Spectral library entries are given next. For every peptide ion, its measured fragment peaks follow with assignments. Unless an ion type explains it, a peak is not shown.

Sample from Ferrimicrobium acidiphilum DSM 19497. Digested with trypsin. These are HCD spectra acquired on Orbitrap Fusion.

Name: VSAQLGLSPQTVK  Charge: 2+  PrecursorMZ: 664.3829
147.1122, 33 y1
159.1123, 21 a2
169.0967, 25 b2-H2O
187.1073, 68 b2
200.1025, 83 AQ internal
240.1339, 66 b3-H2O
258.1445, 18 b3
287.1347, 91 SAQ internal
313.1871, 17 AQL internal
347.2289, 28 y3
358.2078, 23 a4
386.2033, 132 b4
400.2191, 100 SAQL internal
471.2927, 53 a5
481.2770, 31 b5-H2O
482.2621, 27 b5-NH3
499.2876, 99 b5
526.8094, 79 y10-H2O²⁺
535.8135, 34 y10²⁺
556.3090, 32 b6
562.8213, 18 y11-NH3²⁺
572.3405, 208 y5
655.3785, 42 prec-H2O²⁺
659.3731, 307 y6
669.3941, 31 b7
772.4570, 145 y7
811.4680, 18 y8-H2O
829.4788, 1000 y8
942.5619, 504 y9
1053.5913, 49 y10-NH3
1070.6212, 71 y10
1141.6559, 63 y11
1228.6843, 33 y12
Match probability: 99%